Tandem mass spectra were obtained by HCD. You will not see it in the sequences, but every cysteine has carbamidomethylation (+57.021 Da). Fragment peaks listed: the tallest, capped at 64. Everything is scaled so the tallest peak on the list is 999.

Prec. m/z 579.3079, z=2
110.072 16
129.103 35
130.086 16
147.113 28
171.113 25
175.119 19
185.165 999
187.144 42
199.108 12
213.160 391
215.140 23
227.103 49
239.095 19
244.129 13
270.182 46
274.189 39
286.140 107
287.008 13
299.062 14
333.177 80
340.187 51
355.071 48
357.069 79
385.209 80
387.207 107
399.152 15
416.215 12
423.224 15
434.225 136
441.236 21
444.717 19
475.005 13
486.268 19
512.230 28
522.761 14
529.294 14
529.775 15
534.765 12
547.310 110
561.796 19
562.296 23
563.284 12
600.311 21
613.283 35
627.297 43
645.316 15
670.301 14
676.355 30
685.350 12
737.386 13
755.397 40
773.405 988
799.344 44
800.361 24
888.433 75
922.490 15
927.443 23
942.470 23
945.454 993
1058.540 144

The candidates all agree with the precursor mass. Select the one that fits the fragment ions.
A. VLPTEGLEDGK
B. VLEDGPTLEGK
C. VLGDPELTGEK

Choose C, VLGDPELTGEK.

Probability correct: 99%
Annotated peaks:
- a2, 185.165
- y9, 945.454
- y7, 773.405
- b2, 213.160
- y10, 1058.540
- y4, 434.225
- y5, 547.310
- y7^2+, 387.207
- int LGD, 286.140
- y3, 333.177
- b4, 385.209
- y8, 888.433
- int PEL, 340.187
- int PE, 227.103
- b3, 270.182
- int PELTGE, 627.297
- int LT-CO, 187.144
- y7-H2O, 755.397
- y1-H2O, 129.103
- y6, 676.355
- y1, 147.113
- int LG, 171.113
- y9-H2O, 927.443
- int LT, 215.140
- int PELT, 441.236
- y8^2+, 444.717
- y1-NH3, 130.086
- y10^2+, 529.775
- int GDPE, 399.152
- y5-H2O, 529.294
- int PE-CO, 199.108
- y4-H2O, 416.215